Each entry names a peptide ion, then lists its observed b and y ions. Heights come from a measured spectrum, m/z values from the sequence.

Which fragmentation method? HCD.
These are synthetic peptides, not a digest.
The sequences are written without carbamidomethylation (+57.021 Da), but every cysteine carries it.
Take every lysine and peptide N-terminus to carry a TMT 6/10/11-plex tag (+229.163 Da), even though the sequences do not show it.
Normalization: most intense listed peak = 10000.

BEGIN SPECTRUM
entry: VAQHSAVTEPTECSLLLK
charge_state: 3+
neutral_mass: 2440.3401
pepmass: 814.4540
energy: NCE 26
No. | M/Z | RA | ion
----- | ----- | ----- | -----
1 | 329.239 | 200 | b(1)
2 | 333.200 | 700 | b(4)^2+
3 | 376.276 | 7900 | y(1)
4 | 376.716 | 2300 | b(5)^2+
5 | 400.276 | 200 | b(2)
6 | 412.235 | 5601 | b(6)^2+
7 | 461.769 | 6699 | b(7)^2+
8 | 481.799 | 200 | y(6)^2+
9 | 489.360 | 9302 | y(2)
10 | 512.293 | 2300 | b(8)^2+
11 | 528.334 | 600 | b(3)
12 | 546.320 | 100 | y(7)^2+
13 | 576.814 | 10000 | b(9)^2+
14 | 602.444 | 7100 | y(3)
15 | 625.341 | 1300 | b(10)^2+
16 | 645.370 | 7900 | y(9)^2+
17 | 665.393 | 1200 | b(4)
18 | 675.864 | 1400 | b(11)^2+
19 | 709.892 | 500 | y(10)^2+
20 | 715.528 | 2500 | y(4)
21 | 740.386 | 2700 | b(12)^2+
22 | 752.425 | 400 | b(5)
23 | 802.560 | 3000 | y(5)
24 | 820.401 | 2600 | b(13)^2+
25 | 823.462 | 1000 | b(6)
26 | 863.917 | 2800 | b(14)^2+
27 | 920.459 | 2700 | b(15)^2+
28 | 922.531 | 2300 | b(7)
29 | 962.591 | 2800 | y(6)
30 | 977.001 | 2700 | b(16)^2+
31 | 1023.578 | 800 | b(8)
32 | 1033.543 | 700 | b(17)^2+
33 | 1091.633 | 1100 | y(7)
34 | 1152.621 | 4399 | b(9)
35 | 1192.681 | 500 | y(8)
36 | 1289.734 | 5098 | y(9)
37 | 1479.764 | 100 | b(12)
38 | 1519.824 | 600 | y(11)
END SPECTRUM

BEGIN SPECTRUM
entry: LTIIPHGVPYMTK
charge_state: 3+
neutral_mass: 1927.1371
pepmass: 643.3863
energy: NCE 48
No. | M/Z | RA | ion
----- | ----- | ----- | -----
1 | 343.254 | 1801 | b(1)
2 | 376.276 | 1899 | y(1)
3 | 444.302 | 6099 | b(2)
4 | 452.795 | 500 | b(6)^2+
5 | 477.323 | 2100 | y(2)
6 | 481.305 | 300 | b(7)^2+
7 | 557.386 | 10000 | b(3)
8 | 608.364 | 1500 | y(3)
9 | 670.470 | 7500 | b(4)
10 | 767.523 | 100 | b(5)
11 | 771.427 | 700 | y(4)
12 | 868.480 | 900 | y(5)
END SPECTRUM

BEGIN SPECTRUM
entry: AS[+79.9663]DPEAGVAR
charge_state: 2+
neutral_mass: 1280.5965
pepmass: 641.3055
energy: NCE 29
No. | M/Z | RA | ion
----- | ----- | ----- | -----
1 | 175.119 | 1100 | y(1)
2 | 246.156 | 300 | y(2)
3 | 301.207 | 500 | b(1)
4 | 402.246 | 300 | y(4)
5 | 468.206 | 800 | b(2)
6 | 473.283 | 1600 | y(5)
7 | 583.233 | 4900 | b(3)
8 | 602.326 | 100 | y(6)
9 | 699.378 | 10000 | y(7)
10 | 809.328 | 700 | b(5)
11 | 814.405 | 1400 | y(8)
12 | 880.365 | 200 | b(6)
13 | 937.387 | 300 | b(7)
14 | 1036.455 | 400 | b(8)
15 | 1107.492 | 400 | b(9)
END SPECTRUM

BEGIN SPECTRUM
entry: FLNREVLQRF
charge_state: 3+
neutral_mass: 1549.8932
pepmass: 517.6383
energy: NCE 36
No. | M/Z | RA | ion
----- | ----- | ----- | -----
1 | 166.086 | 5498 | y(1)
2 | 377.239 | 7402 | b(1)
3 | 380.737 | 2700 | b(4)^2+
4 | 445.258 | 5298 | b(5)^2+
5 | 450.246 | 3301 | y(3)
6 | 490.323 | 9399 | b(2)
7 | 494.793 | 5898 | b(6)^2+
8 | 551.335 | 7202 | b(7)^2+
9 | 563.330 | 9902 | y(4)
10 | 587.838 | 2800 | y(9)^2+
11 | 604.366 | 4600 | b(3)
12 | 615.364 | 10000 | b(8)^2+
13 | 662.398 | 7900 | y(5)
14 | 791.441 | 6299 | y(6)
15 | 1101.662 | 1300 | b(7)
END SPECTRUM